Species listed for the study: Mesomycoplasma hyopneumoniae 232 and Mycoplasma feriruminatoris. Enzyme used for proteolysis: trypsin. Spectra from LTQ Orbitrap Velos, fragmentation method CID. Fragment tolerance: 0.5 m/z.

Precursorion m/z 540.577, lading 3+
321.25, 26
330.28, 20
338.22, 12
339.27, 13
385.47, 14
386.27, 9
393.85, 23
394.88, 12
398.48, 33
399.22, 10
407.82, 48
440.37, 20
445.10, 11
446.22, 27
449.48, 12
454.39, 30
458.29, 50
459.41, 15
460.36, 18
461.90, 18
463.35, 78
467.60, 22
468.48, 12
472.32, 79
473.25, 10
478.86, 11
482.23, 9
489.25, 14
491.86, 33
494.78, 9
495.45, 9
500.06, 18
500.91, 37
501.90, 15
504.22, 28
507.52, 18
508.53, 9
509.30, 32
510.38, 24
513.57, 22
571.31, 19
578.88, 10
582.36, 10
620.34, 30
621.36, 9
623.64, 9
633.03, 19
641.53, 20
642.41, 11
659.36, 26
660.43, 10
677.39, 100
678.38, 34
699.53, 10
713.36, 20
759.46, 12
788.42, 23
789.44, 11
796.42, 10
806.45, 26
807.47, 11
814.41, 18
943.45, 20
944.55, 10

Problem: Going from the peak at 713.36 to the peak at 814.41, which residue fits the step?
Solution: That is a gap of 101.05, so it matches threonine (T) (residue mass 101.05).

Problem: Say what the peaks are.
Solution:
- 677.39: y7
- 472.32: b8^2
- 463.35: b8-18^2
- 407.82: b7^2
- 500.91: b9^2
- 678.38: y7 13C
- 491.86: b9-18^2
- 454.39: y9^2
- 620.34: y6
- 446.22: y4
- 806.45: y8
- 713.36: b6
- 943.45: b8
- 814.41: b7
- 339.27: y7^2
- 338.22: b3
- 807.47: y8 13C
- 582.36: b5
- 796.42: b7-18
- 944.55: b8 13C
- 621.36: y6 13C

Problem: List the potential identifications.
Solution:
- LSHPM[+15.9949]MTEGSSNQGK	0.90
- LSHPMM[+15.9949]TEGSSNQGK	0.10
The doubt is over which residue is modified.

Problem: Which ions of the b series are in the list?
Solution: b3, b5, b6, b7, b8 and b9.

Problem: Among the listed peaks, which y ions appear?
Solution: y4, y6, y7, y8 and y9.

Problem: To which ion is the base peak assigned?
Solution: The signal at m/z 677.39 corresponds to y7, namely the last 7 residues (GSSNQGK), charge 1+.

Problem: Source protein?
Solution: Protein p97 cilium adhesin (P97, Q601L9, Mesomycoplasma hyopneumoniae), residues 973 to 987.